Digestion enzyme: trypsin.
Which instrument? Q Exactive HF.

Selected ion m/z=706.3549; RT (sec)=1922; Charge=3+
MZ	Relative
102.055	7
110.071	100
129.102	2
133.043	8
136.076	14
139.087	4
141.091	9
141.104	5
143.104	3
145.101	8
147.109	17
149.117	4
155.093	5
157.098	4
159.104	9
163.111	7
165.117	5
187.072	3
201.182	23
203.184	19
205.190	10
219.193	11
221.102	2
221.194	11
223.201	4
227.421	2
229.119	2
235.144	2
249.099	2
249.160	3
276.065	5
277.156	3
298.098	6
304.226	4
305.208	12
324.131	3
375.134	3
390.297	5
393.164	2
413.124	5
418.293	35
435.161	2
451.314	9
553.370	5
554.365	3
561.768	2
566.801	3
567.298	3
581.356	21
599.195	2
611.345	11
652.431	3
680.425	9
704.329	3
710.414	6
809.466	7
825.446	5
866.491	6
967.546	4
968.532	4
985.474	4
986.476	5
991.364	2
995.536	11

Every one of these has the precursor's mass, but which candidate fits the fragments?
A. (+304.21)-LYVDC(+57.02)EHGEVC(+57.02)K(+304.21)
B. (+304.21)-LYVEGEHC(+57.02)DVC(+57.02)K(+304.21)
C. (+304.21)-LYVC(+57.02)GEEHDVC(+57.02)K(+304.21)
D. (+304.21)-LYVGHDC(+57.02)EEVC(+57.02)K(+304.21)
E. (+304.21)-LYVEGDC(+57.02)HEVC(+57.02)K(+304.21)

B, i.e. (+304.21)-LYVEGEHC(+57.02)DVC(+57.02)K(+304.21).

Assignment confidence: 0.99
Annotation: 451.31 y1, 611.35 y2, 710.41 y3, 825.45 y4, 985.47 y5, 561.77 y6^2+, 418.29 b1, 581.36 b2, 680.43 b3, 809.47 b4, 866.49 b5, 995.54 b6, 566.80 b7^2+, 704.33 b9^2+, 390.30 a1, 553.37 a2, 652.43 a3, 187.07 internal EG, 229.12 internal VE, 276.07 internal C(+57.02)D, 298.10 internal HC(+57.02), 324.13 internal GEH, 375.13 internal C(+57.02)DV, 413.12 internal HC(+57.02)D, 102.06 imm(E), 110.07 imm(H), 133.04 imm(C(cam)), 136.08 imm(Y), 567.30 b7^2+ isotope, 986.48 y5 isotope